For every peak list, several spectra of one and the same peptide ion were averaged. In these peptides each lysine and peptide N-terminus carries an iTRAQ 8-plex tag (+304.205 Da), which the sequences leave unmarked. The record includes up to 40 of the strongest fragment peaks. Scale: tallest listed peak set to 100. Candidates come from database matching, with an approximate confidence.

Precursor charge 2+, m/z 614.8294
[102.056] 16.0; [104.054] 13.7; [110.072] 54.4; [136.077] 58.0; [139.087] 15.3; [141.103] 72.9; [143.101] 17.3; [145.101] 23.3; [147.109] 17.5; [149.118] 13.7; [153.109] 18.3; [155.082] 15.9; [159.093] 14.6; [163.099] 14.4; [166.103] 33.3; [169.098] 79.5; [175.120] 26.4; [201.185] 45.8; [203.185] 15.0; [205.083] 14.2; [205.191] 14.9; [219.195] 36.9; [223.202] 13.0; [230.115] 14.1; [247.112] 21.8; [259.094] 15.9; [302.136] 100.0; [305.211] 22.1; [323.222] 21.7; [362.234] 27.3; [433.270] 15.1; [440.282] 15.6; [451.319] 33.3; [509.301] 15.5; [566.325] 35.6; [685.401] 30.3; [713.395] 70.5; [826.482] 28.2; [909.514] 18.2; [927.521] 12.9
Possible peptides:
1) GFGFITPAD: very strong
Molecular formula: C51[13C]7H85N12[15N]O16 | Monoisotopic mass: 1227.6442 Da | Share of listed intensity explained: 33% | Bond coverage: 7 of 8 | Protein: Cold shock-like protein CspC (cspC, P0A9Y6) | Organism: Escherichia coli | Order taken from the database: A8-D9
Peaks accounted for:
y2	205.083
y3	302.136
intact tag	305.211
b1	362.234
b2	509.301
b3	566.325
a4	685.401
b4	713.395
b5	826.482
b6-H2O	909.514
b6	927.521

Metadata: Biological source: Escherichia coli. Peptides were fragmented with HCD.